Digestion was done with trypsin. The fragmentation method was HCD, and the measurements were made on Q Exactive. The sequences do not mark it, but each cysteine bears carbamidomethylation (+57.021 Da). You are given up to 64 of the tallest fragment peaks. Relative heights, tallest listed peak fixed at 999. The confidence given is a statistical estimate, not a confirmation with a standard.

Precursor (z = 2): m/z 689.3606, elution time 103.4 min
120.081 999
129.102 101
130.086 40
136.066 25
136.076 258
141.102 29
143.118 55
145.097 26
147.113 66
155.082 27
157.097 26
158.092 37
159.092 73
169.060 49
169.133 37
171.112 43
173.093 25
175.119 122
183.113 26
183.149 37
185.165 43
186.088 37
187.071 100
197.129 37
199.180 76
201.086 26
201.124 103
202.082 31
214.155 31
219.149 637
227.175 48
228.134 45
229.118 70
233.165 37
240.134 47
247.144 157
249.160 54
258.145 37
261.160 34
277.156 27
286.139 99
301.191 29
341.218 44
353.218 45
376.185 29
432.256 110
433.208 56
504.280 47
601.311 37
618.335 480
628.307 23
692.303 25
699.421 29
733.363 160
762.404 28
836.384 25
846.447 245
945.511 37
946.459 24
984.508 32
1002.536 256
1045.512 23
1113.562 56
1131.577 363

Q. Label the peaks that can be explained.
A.
175.119 → y1+ +R
432.256 → y4+ +GLS
618.335 → y5+ +W
733.363 → y6+ +D
846.447 → y7+ +I
945.511 → y8+ +V
1002.536 → y9+ +G
1131.577 → y10+ +E
247.144 → b2+ +FV
376.185 → b3+ +E
433.208 → b4+ +G
946.459 → b8+
158.092 → y1-NH3+
601.311 → y5-NH3+
1113.562 → y10-H2O+
219.149 → a2+
129.102 → internal-GV-CO
143.118 → internal-GL-CO
157.097 → internal-GV
169.060 → internal-EG-H2O
171.112 → internal-GL
183.113 → internal-LS-H2O
187.071 → internal-EG
201.124 → internal-LS
229.118 → internal-VE
240.134 → internal-GLS-H2O
258.145 → internal-GLS
286.139 → internal-VEG
120.081 → immonium F
159.092 → immonium W

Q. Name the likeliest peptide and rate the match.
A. {"FVEGVIDWGLSR": 0.99}

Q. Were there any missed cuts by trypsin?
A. Missed sites: 0.

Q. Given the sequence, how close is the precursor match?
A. The calculated m/z equals 689.3617; accordingly, the error equals -1.6 ppm.